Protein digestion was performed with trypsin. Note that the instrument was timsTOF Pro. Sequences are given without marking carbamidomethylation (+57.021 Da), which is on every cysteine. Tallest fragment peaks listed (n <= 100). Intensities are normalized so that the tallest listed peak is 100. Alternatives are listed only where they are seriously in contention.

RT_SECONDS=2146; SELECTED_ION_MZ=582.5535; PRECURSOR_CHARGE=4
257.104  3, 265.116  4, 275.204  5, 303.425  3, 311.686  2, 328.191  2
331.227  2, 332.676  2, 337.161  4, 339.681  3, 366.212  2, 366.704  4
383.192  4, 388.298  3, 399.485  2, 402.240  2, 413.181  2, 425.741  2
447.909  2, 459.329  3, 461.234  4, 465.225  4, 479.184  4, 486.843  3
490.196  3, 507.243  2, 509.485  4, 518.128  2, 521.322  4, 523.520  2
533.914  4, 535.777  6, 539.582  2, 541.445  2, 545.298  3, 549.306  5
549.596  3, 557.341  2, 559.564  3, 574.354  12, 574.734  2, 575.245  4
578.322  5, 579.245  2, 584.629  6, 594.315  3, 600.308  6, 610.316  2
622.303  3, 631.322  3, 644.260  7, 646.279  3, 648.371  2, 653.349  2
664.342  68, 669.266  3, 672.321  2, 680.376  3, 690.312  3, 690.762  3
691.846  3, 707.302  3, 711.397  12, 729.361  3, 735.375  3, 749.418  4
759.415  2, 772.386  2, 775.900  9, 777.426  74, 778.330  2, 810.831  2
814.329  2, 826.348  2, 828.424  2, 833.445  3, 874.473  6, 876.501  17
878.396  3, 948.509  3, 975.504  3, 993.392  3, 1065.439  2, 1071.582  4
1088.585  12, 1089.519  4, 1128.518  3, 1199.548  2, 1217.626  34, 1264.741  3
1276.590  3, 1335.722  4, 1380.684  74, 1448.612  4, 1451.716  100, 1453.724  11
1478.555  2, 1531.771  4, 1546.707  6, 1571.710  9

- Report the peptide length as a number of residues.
  The peptide is 20 residues long.

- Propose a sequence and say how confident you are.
  AQHLVDIVAYEDVYHN[Deamidated]AIKK (0.99)

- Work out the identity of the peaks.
  275.204  y2
332.676  b6(2+)
337.161  b3
388.298  y3
459.329  y4
521.322  a5
535.777  y9-H2O(2+)
549.306  b5
574.354  y5
600.308  y10-H2O(2+)
664.342  b6
759.415  b7-H2O
775.900  y13(2+)
777.426  b7
874.473  y7
876.501  b8
1088.585  y9
1217.626  y10
1380.684  y11
1451.716  y12
1453.724  b13

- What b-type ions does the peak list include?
  b3, b5, b6, b7, b8 and b13.

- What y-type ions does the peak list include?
  y2, y3, y4, y5, y7, y9, y10, y11, y12 and y13.